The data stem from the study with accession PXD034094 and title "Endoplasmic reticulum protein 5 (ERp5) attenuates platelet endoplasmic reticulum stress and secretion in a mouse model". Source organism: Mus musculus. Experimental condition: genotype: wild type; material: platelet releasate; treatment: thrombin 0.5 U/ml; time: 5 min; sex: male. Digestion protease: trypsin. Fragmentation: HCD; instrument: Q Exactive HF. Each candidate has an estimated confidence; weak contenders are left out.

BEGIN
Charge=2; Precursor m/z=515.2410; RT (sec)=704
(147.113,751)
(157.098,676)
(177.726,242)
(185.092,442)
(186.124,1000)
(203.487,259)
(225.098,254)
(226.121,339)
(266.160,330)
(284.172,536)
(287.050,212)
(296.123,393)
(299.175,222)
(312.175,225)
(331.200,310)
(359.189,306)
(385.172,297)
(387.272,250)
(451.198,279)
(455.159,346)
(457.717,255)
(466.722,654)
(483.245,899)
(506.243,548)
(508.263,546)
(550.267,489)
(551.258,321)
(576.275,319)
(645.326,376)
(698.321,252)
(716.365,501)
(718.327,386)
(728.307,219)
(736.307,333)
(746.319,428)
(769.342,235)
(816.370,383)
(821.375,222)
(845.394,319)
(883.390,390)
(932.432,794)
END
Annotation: [(147.113, "y1"), (284.172, "y2"), (508.263, "y4"), (645.326, "y5"), (716.365, "y6"), (845.394, "y7"), (932.432, "y8"), (466.722, "y8++"), (185.092, "b2"), (385.172, "b4"), (746.319, "b7"), (883.390, "b8"), (266.160, "y2-H2O"), (457.717, "y8-H2O++"), (296.123, "b3-H2O"), (728.307, "b7-H2O"), (157.098, "a2"), (718.327, "a7"), (506.243, "parent-H2O++"), (225.098, "internal-HS")]
Likeliest peptide: PSEAHSHHK
Posterior probability: 90%
Mods: none
Formula: C43H64N16O14
Monoisotopic mass: 1028.4788 Da
Cleavages seen: 7 of 8
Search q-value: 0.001
Species: Mus musculus
Precursor neutral mass: 1028.467 Da